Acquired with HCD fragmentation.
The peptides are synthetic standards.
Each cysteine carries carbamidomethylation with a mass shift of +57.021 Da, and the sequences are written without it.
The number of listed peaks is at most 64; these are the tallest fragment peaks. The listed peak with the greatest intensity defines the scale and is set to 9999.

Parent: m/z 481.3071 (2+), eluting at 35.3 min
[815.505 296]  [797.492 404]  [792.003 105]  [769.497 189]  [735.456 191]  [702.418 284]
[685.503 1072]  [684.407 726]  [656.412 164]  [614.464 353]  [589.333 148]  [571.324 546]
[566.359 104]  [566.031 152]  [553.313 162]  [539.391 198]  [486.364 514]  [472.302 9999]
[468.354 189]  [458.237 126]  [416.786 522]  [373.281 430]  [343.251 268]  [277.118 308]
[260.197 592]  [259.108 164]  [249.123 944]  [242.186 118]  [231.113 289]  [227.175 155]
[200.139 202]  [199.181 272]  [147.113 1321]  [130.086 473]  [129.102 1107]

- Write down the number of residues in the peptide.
  Its length is 8 residues.

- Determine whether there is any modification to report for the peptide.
  No modifications to list.

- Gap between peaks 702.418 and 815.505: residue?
  The residue mass of leucine or isoleucine (L/I) is 113.084, which matches the gap of 113.087.

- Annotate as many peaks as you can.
  y(1) = 147.113, y(2) = 260.197, y(3) = 373.281, y(4) = 486.364, y(5) = 614.464, y(6) = 685.503, y(6)²⁺ = 343.251, y(7)²⁺ = 416.786, b(2) = 277.118, b(5) = 589.333, b(6) = 702.418, b(7) = 815.505, y(1)-H2O = 129.102, y(1)-NH3 = 130.086, y(2)-H2O = 242.186, y(4)-H2O = 468.354, b(2)-H2O = 259.108, b(4)-H2O = 458.237, b(5)-H2O = 571.324, b(6)-H2O = 684.407, b(7)-H2O = 797.492, a(2) = 249.123, p-H2O²⁺ = 472.302, internal IL-CO = 199.181, internal AK = 200.139, internal IL = 227.175

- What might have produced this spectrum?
  EFAKILLK 0.99

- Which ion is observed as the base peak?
  The peak at m/z 472.302 is assigned to p-H2O²⁺, which represents the whole peptide after loss of water.

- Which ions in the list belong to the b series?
  b2, b5, b6 and b7.

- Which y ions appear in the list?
  y1, y2, y3, y4, y5, y6 and y7.

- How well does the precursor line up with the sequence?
  The expected m/z is 481.3077, making the error -1.2 ppm.